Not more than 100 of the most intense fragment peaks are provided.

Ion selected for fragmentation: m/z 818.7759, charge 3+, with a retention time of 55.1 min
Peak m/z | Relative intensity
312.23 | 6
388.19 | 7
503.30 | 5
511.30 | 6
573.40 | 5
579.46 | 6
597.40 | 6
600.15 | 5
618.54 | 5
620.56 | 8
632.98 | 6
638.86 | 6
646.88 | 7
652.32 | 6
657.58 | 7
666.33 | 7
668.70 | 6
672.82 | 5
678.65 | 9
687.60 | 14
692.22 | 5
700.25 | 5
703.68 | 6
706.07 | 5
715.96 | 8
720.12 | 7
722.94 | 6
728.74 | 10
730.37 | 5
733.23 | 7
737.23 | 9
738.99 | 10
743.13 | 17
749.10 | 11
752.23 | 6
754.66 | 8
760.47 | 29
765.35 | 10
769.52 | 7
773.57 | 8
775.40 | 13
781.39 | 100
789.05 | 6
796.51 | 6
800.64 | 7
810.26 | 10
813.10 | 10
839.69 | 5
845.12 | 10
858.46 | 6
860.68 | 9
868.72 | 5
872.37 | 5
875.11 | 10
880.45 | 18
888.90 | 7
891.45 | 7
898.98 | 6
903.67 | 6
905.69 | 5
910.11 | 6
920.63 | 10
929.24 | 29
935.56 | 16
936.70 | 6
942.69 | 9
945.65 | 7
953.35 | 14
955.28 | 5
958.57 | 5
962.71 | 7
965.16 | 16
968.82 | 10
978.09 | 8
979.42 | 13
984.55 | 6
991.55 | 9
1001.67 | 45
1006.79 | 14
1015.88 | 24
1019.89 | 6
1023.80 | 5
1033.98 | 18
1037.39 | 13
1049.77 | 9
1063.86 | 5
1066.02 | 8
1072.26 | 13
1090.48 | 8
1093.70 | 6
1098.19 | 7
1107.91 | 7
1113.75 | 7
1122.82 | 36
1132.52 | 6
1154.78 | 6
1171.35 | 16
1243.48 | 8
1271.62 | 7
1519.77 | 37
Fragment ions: 388.19: y3 +IQK; 503.30: y4 +D; 765.35: y6 +FD; 880.45: y7 +D; 979.42: y8 +V; 1519.77: y13; 760.47: y13^2; 965.16: y17^2; 1015.88: y18^2 +T; 1072.26: y19^2 +L; 1122.82: y20^2 +T; 749.10: y20^3; 1171.35: y21^2 +P; 781.39: y21^3; 312.23: b3 +IPT; 597.40: b6 +LTA; 935.56: b9 +PKI; 1033.98: b19^2; 1154.78: b21^2 +IQ; 920.63: y16-18^2; 1090.48: y9-17 or b20^2; 813.10: prec-18^3; 936.70: b9 isotope
Peptide matches:
1) IPTLTAPKIPEGEKVDFDDIQK - 99%
Modifications: none; Precursor mass error: +0.2 ppm; Share of listed intensity explained: 40%; Backbone bonds with an ion: 13 of 21; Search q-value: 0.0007; Protein: Troponin T, fast skeletal muscle (TNNT3, A0ABM5FL80); Species: Pogona vitticeps; Measured neutral mass: 2453.306 Da

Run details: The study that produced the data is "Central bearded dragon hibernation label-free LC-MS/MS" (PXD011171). Derived from Pogona vitticeps. The study profiles transcriptome and proteome changes across the hibernation season in a reptile, the central bearded dragon. Brain, heart and skeletal muscle were taken from three male animals per time point; proteomics compared late hibernation with 2 months post-arousal using label-free quantification. Digestion enzyme: trypsin. Measurements were performed with Orbitrap Fusion Lumos as the instrument. Fragment tolerance: 0.5 m/z.